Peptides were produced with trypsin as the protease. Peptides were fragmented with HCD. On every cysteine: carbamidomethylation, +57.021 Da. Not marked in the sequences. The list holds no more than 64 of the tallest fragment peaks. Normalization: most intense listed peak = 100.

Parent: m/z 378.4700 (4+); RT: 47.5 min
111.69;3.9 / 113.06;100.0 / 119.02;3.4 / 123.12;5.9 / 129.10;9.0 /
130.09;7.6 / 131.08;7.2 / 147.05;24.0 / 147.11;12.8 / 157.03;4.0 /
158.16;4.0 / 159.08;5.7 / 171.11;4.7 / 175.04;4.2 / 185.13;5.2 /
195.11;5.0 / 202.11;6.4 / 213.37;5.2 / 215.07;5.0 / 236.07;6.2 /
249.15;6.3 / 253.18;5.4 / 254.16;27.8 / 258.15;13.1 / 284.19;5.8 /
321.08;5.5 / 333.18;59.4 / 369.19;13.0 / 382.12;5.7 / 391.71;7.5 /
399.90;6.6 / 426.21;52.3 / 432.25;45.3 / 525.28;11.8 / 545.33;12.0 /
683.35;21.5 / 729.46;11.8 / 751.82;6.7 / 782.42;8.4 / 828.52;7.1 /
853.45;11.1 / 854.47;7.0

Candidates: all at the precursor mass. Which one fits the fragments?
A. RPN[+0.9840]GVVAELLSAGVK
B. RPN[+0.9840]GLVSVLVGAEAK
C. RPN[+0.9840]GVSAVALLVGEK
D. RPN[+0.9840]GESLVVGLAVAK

C: RPN[+0.9840]GVSAVALLVGEK.

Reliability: 0.90
Ions assigned: 333.18 = y3; 426.21 = b4; 432.25 = y4; 254.16 = b2; 683.35 = b7; 258.15 = y2-H2O; 369.19 = b3; 147.11 = y1; 545.33 = y5; 525.28 = b5; 729.46 = y7; 853.45 = b9; 129.10 = y1-H2O; 782.42 = b8; 130.09 = y1-NH3; 391.71 = b8(2+); 131.08 = SA-CO internal; 828.52 = y8; 159.08 = SA internal; 185.13 = AL internal; 171.11 = AV internal